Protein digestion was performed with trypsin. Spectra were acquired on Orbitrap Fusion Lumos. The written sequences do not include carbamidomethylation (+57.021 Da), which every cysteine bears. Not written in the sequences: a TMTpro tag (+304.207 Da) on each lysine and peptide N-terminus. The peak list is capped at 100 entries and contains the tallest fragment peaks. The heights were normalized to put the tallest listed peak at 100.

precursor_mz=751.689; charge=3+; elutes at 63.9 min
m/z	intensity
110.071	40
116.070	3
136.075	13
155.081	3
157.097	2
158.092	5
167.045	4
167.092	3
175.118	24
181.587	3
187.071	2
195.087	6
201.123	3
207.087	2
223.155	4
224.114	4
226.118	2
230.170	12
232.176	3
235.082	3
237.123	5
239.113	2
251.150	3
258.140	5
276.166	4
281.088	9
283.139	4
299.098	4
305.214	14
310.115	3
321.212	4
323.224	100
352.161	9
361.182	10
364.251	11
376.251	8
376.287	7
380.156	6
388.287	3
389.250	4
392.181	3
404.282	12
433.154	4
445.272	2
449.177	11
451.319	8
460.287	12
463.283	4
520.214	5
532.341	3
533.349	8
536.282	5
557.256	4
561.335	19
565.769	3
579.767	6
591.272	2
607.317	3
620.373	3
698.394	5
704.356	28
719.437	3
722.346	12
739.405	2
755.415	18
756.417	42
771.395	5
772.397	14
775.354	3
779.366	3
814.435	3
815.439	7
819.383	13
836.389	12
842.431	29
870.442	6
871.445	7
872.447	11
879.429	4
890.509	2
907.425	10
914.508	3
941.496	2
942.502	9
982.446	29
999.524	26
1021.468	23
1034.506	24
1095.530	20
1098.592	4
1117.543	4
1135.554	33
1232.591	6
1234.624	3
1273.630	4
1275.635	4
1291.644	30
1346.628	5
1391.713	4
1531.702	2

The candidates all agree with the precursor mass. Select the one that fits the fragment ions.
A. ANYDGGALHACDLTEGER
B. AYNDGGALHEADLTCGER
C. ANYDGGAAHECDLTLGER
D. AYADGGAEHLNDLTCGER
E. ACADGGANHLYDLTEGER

E, i.e. ACADGGANHLYDLTEGER.

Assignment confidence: 0.99
Assignments: imm. H = 110.071; imm. Y = 136.075; y1-17 = 158.092; y1 = 175.118; whole tag = 305.214; y3 = 361.182; b1 = 376.251; int LYD = 392.181; b2 = 536.282; b9(2+) = 579.767; y5 = 591.272; b3 = 607.317; y6 = 704.356; b4 = 722.346; b12(2+) = 775.354; b5 = 779.366; y7 = 819.383; b6 = 836.389; a7 = 879.429; b7 = 907.425; y8 = 982.446; b8 = 1021.468; y9 = 1095.530; y10 = 1232.591; y11 = 1346.628; y14 = 1531.702